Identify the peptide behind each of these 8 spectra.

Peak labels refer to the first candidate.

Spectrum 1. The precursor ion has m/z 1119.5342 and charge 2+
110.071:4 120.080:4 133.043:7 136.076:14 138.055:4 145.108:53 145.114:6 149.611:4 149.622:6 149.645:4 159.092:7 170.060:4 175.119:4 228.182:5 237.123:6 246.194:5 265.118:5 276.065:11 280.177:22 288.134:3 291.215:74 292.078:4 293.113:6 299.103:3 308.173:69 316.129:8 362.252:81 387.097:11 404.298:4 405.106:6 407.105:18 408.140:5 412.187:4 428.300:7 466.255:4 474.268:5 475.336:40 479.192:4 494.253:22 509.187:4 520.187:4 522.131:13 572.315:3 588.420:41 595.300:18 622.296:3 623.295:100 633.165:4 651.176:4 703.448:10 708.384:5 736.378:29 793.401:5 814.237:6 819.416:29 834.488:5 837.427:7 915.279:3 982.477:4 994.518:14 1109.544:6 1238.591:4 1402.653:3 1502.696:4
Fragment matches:
mz,ion
291.215,y1
362.252,y2
475.336,y3
588.420,y4
703.448,y5
834.488,y6
994.518,y7
1109.544,y8
1238.591,y9
1502.696,y11
308.173,b1
494.253,b2
623.295,b3
736.378,b4
837.427,b5
819.416,b5-18
982.477,b6-18
280.177,a1
466.255,a2
595.300,a3
708.384,a4
237.123,int(TY-28)
265.118,int(TY)
276.065,int(DC[Carbamidomethyl])
288.134,int(WE-28)
292.078,int(C[Carbamidomethyl]M)
293.113,int(YE)
316.129,int(WE)
387.097,int(EDC[Carbamidomethyl]-18)
405.106,int(EDC[Carbamidomethyl])
407.105,int(DC[Carbamidomethyl]M)
408.140,int(YED)
509.187,int(TYED)
520.187,int(C[Carbamidomethyl]MDL)
522.131,int(DC[Carbamidomethyl]MD)
133.043,imm C(cam)
136.076,imm Y
159.092,imm W
145.108,whole tag
Peptide: [iTRAQ4plex]-YWELTYEDC[Carbamidomethyl]MDLLAK[iTRAQ4plex]
Confidence: confident, 99%
PTMs: an iTRAQ 4-plex tag on the N-terminus, carbamidomethylation on C9 and an iTRAQ 4-plex tag on K15; Theoretical neutral mass: 2237.0628 Da; Mass error: -4.0 ppm; Protein match: Citrate synthase (Csl, Q80X68)

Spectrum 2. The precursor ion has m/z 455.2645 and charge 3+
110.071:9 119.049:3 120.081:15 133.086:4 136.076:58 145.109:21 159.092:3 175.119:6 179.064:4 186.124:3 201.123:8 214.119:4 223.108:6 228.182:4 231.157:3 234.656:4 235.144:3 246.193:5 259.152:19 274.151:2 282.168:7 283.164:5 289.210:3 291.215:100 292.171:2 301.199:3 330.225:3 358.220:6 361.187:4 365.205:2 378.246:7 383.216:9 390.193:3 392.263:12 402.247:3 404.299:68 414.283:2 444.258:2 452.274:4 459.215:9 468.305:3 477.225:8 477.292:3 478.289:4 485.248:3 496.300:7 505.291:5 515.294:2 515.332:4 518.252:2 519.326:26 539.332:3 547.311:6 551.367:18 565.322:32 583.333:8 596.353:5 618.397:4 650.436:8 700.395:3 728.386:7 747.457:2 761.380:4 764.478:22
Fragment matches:
mz,ion
291.215,y1
404.299,y2
519.326,y3
618.397,y4
282.168,b1
383.216,b2
496.300,b3
583.333,b4
292.171,b4(2+)
365.205,b2-18
478.289,b3-18
565.322,b4-18
283.164,b4-18(2+)
728.386,b5-18
468.305,a3
201.123,int(LS)
110.071,imm H
136.076,imm Y
145.109,whole tag
Peptide: [iTRAQ4plex]-HTLSYVDIK[iTRAQ4plex]
Confidence: confident, 99%
PTMs: an iTRAQ 4-plex tag on the N-terminus and an iTRAQ 4-plex tag on K9; Theoretical neutral mass: 1362.7751 Da; Mass error: -2.5 ppm; Protein match: Succinate dehydrogenase [ubiquinone] flavoprotein subunit, mitochondrial (Sdha, Q8K2B3)

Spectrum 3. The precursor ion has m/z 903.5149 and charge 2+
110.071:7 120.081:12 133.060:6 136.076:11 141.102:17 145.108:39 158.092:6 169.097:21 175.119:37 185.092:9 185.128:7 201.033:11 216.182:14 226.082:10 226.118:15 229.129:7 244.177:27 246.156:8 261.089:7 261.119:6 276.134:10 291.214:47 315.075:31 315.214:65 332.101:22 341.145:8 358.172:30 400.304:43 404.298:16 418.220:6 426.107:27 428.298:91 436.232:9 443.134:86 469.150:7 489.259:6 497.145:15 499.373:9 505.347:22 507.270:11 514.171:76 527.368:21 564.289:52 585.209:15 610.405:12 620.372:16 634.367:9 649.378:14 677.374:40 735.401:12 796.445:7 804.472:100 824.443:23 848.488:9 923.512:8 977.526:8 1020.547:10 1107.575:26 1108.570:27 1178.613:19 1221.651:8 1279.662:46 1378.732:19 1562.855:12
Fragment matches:
mz,ion
175.119,y1
246.156,y2
634.367,y6
804.472,y8
1020.547,y10
1107.575,y11
1178.613,y12
1279.662,y13
1378.732,y14
1562.855,y16
244.177,b1
315.214,b2
428.298,b3
527.368,b4
158.092,y1-17
229.129,y2-17
610.405,b5-18
216.182,a1
400.304,a3
499.373,a4
185.128,int(AL)
276.134,int(GFA)
120.081,imm F
145.108,whole tag
1108.570,y11 13C
Peptide: [iTRAQ4plex]-VALVTASTDGIGFAIAR
Confidence: confident, 99%
PTMs: an iTRAQ 4-plex tag on the N-terminus; Theoretical neutral mass: 1805.0169 Da; Mass error: -0.9 ppm; Protein match: Dehydrogenase/reductase SDR family member 4 (Dhrs4, Q99LB2)

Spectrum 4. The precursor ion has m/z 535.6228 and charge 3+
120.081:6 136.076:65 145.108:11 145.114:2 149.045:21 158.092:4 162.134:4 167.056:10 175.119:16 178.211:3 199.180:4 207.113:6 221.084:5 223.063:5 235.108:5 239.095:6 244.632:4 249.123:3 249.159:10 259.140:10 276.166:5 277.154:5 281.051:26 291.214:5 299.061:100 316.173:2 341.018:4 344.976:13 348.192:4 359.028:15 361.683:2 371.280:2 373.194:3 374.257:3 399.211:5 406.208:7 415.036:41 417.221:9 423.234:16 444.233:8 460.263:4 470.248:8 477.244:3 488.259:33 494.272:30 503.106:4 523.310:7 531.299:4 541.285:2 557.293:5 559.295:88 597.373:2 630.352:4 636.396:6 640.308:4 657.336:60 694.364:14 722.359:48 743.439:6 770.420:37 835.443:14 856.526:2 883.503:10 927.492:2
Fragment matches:
mz,ion
175.119,y1
276.166,y2
423.234,y3
494.272,y4
657.336,y5
770.420,y6
883.503,y7
316.173,b2
417.221,b3
488.259,b4
559.295,b5
722.359,b6
835.443,b7
158.092,y1-17
259.140,y2-17
406.208,y3-17
477.244,y4-17
640.308,y5-17
399.211,b3-18
470.248,b4-18
541.285,b5-18
460.263,a4
531.299,a5
694.364,a6
207.113,int(AY-28)
235.108,int(AY)
249.123,int(FT)
249.159,int(YL-28)
277.154,int(YL)
348.192,int(AYL)
120.081,imm F
136.076,imm Y
145.108,whole tag
Peptide: [iTRAQ4plex]-GNTAAYLLYAFTR
Confidence: confident, 99%
PTMs: an iTRAQ 4-plex tag on the N-terminus; Theoretical neutral mass: 1603.8480 Da; Mass error: -0.9 ppm; Protein match: Arginine--tRNA ligase, cytoplasmic (Rars1, Q9D0I9)

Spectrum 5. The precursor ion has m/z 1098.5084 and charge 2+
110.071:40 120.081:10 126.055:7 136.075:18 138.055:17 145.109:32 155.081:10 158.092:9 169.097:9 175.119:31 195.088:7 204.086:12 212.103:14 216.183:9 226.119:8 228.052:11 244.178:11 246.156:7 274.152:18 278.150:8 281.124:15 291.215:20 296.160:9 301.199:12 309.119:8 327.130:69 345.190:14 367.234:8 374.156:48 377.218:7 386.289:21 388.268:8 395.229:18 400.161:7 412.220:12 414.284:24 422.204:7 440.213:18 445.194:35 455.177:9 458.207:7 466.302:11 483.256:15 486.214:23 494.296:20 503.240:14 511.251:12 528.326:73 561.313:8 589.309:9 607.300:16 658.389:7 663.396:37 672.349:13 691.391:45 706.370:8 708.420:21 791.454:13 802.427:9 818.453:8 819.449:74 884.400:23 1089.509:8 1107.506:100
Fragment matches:
mz,ion
175.119,y1
503.240,y4
1107.506,y9
274.152,b1
345.190,b2
589.309,b4
1089.509,b8
158.092,y1-17
486.214,y4-17
672.349,b5-18
246.156,a1
561.313,a4
400.161,int(HFD)
458.207,int(PSC[Carbamidomethyl]L)
110.071,imm H
120.081,imm F
145.109,whole tag
Peptide: [iTRAQ4plex]-EAPFTHFDPSC[Carbamidomethyl]LFPAC[Carbamidomethyl]R
Confidence: fairly confident, 90%
PTMs: an iTRAQ 4-plex tag on the N-terminus, carbamidomethylation on C11 and carbamidomethylation on C16; Theoretical neutral mass: 2195.0050 Da; Mass error: -1.3 ppm; Protein match: Carbonic anhydrase 3 (Ca3, P16015)

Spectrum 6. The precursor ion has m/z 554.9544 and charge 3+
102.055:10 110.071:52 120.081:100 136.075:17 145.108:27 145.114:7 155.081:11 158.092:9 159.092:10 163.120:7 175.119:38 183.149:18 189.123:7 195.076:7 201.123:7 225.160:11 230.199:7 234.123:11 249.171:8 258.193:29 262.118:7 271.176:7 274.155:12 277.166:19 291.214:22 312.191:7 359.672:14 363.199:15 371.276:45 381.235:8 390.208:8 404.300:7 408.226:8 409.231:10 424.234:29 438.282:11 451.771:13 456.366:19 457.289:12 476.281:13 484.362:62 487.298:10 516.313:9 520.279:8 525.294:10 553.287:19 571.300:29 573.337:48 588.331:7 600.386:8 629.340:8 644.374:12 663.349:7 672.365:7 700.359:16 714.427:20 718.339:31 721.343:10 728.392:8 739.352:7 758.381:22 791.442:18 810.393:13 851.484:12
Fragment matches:
mz,ion
175.119,y1
516.313,y4
663.349,y5
629.340,b4
758.381,b5
158.092,y1-17
728.392,y6-64
102.055,imm E
145.108,whole tag
Peptide: [iTRAQ4plex]-QLQDELEM[Oxidation]LVER
Confidence: fairly confident, 90%
PTMs: an iTRAQ 4-plex tag on the N-terminus and oxidation on M8; Theoretical neutral mass: 1661.8416 Da; Mass error: -0.2 ppm; Protein match: 26S proteasome non-ATPase regulatory subunit 2 (Psmd2, Q8VDM4)

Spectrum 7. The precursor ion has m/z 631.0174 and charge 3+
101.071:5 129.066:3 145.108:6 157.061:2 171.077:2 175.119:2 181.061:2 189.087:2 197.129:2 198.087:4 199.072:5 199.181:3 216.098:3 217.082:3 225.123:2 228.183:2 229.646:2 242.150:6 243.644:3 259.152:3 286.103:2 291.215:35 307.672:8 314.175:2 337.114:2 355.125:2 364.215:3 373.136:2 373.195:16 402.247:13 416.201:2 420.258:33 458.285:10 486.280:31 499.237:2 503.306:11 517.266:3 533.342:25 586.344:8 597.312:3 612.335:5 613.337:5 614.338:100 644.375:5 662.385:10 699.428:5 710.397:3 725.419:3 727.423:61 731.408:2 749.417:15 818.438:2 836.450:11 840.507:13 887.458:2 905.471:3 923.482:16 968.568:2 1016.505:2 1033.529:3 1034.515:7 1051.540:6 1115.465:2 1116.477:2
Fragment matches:
mz,ion
291.215,y1
420.258,y2
533.342,y3
662.385,y4
749.417,y5
836.450,y6
923.482,y7
1051.540,y8
259.152,b1
373.195,b2
486.280,b3
614.338,b4
727.423,b5
840.507,b6
968.568,b7
402.247,y2-18
644.375,y4-18
731.408,y5-18
818.438,y6-18
905.471,y7-18
1033.529,y8-18
1034.515,y8-17
517.266,y8-18(2+)
597.312,b4-17
710.397,b5-17
458.285,a3
586.344,a4
699.428,a5
189.087,int(SE-28)
198.087,int(QS-18)
199.072,int(SE-18)
216.098,int(QS)
217.082,int(SE)
242.150,int(LQ)
101.071,imm Q
145.108,whole tag
Peptide: [iTRAQ4plex]-NNLQIIQSSSEIEK[iTRAQ4plex]
Confidence: confident, 99%
PTMs: an iTRAQ 4-plex tag on the N-terminus and an iTRAQ 4-plex tag on K14; Theoretical neutral mass: 1890.0302 Da; Mass error: +0.1 ppm; Protein match: glycerol kinase (Gykl1, Q8C635)

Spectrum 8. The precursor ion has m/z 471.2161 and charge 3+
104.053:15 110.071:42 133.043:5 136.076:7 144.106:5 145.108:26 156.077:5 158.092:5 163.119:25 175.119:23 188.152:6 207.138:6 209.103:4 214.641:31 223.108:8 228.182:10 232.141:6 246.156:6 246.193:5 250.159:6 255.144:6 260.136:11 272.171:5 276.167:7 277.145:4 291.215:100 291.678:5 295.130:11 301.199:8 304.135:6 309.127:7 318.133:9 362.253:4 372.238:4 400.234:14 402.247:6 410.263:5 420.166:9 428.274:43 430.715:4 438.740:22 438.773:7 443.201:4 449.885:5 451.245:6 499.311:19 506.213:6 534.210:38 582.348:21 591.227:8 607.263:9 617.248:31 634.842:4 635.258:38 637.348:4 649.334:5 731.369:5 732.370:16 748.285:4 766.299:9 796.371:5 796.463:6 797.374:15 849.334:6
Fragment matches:
mz,ion
291.215,y1
428.274,y2
214.641,y2(2+)
499.311,y3
250.159,y3(2+)
260.136,b1
420.166,b2
534.210,b3
635.258,b4
766.299,b5
410.263,y2-18
582.348,y4-64
430.715,y6-18(2+)
617.248,b4-18
748.285,b5-18
849.334,b6-64
232.141,a1
506.213,a3
607.263,a4
449.885,precursor-64(3+)
209.103,int(AH)
104.053,imm M
110.071,imm H
133.043,imm C(cam)
145.108,whole tag
Peptide: [iTRAQ4plex]-DC[Carbamidomethyl]NTMM[Oxidation]AHK[iTRAQ4plex]
Confidence: confident, 98%
PTMs: an iTRAQ 4-plex tag on the N-terminus, carbamidomethylation on C2, oxidation on M6 and an iTRAQ 4-plex tag on K9; Theoretical neutral mass: 1410.6298 Da; Mass error: -2.3 ppm; Protein match: Inactive ribonuclease-like protein 10 (Rnase10, Q9D5A9)

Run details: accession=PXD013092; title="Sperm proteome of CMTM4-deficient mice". Species: Mus musculus. Experimental condition: material: sperm; itraq mix: Cmtm4 knockout and wild type. Proteolysis was carried out with trypsin. Instrument used: Q Exactive.